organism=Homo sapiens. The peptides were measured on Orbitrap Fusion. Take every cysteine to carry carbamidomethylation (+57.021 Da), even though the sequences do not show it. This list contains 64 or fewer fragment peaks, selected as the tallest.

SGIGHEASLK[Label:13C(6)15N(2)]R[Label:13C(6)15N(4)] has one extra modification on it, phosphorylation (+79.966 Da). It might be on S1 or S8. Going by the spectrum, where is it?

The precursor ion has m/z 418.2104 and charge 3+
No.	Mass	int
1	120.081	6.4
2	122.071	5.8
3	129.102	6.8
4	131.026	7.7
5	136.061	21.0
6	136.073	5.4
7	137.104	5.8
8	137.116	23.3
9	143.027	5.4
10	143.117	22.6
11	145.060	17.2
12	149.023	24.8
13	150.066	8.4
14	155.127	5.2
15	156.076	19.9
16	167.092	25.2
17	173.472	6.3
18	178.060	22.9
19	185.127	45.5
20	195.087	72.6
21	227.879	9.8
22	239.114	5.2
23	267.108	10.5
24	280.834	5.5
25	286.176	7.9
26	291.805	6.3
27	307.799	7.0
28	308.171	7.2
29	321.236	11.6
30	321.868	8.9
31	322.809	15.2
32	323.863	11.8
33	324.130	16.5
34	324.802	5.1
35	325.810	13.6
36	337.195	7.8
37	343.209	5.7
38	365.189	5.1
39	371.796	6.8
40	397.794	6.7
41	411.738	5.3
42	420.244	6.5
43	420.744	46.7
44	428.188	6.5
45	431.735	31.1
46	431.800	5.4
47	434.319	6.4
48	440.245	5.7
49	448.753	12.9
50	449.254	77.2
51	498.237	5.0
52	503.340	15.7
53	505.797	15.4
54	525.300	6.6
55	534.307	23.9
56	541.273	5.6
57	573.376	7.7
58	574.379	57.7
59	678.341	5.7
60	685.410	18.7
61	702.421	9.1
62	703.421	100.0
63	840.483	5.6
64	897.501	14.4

Site: S8. Peptide: SGIGHEAS[Phospho]LK[Label:13C(6)15N(2)]R[Label:13C(6)15N(4)]. The modification must be on S8, not on S1, to fit b2 at 145.060 and y8++ at 498.237.

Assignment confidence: 0.99
Peak annotations: 145.060 [b2], 167.092 [internal GH-CO], 185.127 [y1], 195.087 [internal GH], 239.114 [internal HE-CO], 267.108 [internal HE], 308.171 [internal IGH], 321.236 [y2], 324.130 [internal GHE], 365.189 [internal GIGH], 420.744 [y7-H3PO4++], 434.319 [y3], 449.254 [y8-H3PO4++], 498.237 [y8++], 503.340 [y4-H3PO4], 505.797 [y9-H3PO4++], 534.307 [y10-H3PO4++], 574.379 [y5-H3PO4], 703.421 [y6-H3PO4], 840.483 [y7-H3PO4], 897.501 [y8-H3PO4]